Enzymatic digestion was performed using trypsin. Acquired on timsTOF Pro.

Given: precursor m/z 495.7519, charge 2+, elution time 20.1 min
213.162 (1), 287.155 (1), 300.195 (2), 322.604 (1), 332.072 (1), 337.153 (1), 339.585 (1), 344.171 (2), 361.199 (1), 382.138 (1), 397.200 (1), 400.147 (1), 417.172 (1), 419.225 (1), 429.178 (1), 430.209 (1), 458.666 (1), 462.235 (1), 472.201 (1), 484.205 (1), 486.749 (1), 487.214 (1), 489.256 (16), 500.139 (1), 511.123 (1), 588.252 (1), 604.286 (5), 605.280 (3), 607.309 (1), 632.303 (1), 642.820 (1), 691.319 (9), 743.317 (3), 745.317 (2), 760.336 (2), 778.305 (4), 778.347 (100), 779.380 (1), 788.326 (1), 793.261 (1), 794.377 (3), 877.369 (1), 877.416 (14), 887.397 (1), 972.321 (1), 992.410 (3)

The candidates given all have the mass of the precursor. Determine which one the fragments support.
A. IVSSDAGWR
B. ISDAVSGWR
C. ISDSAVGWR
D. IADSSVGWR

The answer is IVSSDAGWR, option A. Compare the matched b and y ions: 8 for A, 2 for B, 2 for C and 2 for D.

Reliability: very strong
Ion assignments: [(361.199, "y2 +WR"), (489.256, "y4 +AG"), (604.286, "y5 +D"), (691.319, "y6 +S"), (778.347, "y7 +S"), (877.416, "y8 +V"), (213.162, "b2 +IV"), (300.195, "b3 +S"), (344.171, "y2-NH3"), (337.153, "y6-H2O(2+)"), (760.336, "y7-H2O"), (430.209, "y8-H2O(2+)"), (486.749, "prec-H2O(2+)")]